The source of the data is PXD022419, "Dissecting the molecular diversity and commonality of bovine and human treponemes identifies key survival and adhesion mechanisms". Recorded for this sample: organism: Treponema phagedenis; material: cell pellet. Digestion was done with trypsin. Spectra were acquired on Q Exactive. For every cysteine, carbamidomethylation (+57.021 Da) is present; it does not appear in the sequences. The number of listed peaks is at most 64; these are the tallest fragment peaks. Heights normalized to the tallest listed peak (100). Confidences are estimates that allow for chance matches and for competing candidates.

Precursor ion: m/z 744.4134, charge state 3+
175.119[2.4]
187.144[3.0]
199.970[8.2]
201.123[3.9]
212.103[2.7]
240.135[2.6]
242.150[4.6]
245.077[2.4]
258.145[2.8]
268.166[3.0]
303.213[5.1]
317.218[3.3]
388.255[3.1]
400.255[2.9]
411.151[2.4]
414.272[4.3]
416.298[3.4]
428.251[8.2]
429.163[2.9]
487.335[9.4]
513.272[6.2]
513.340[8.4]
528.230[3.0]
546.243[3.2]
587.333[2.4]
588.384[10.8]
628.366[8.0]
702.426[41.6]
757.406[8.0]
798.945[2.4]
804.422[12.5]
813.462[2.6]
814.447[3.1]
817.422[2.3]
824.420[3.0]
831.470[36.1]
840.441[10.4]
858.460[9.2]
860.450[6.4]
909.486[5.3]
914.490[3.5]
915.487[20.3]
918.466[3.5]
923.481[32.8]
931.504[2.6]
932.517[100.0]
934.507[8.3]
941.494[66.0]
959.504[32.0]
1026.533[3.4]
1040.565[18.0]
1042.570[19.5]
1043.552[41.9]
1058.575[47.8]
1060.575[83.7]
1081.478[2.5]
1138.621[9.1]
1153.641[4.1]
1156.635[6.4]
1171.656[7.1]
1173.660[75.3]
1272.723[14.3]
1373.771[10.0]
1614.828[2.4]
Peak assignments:
y2 +RK 303.213
y3 +I 416.298
y4 +A 487.335
y5 +T 588.384
y6 +N 702.426
y7 +E 831.470
y8 +T 932.517
y9 +Q 1060.575
y10 +L 1173.660
y10++ 587.333
y11 +V 1272.723
y12 +T 1373.771
y16++ 909.486
b4 414.272
b5 +V 513.340
b6 +D 628.366
b7 +E 757.406
b8 +T 858.460
b9 +T 959.504
b10 +V 1058.575
b11 +L 1171.656
y7-H2O 813.462
y7-NH3 814.447
y8-NH3 915.487
y9-H2O 1042.570
y9-NH3 1043.552
y10-NH3 1156.635
b8-H2O 840.441
b9-H2O 941.494
b10-H2O 1040.565
b11-H2O 1153.641
a9 931.504
internal TV 201.123
internal LQ 242.150
internal DE 245.077
Proposed sequence: KATIVDETTVLQTENTAIRK
Conf.: very strong
Alternatives: n/a
Modified residues: none; Formula: C95H167N27O34; Monoisotopic mass: 2230.2169 Da; Precursor mass error: +0.7 ppm; From protein: 1-acyl-sn-glycerol-3-phosphate acyltransferase (FUT82_00990, A0A0B7GYV1); Position in protein: 23-42; Precursor neutral mass: 2230.218 Da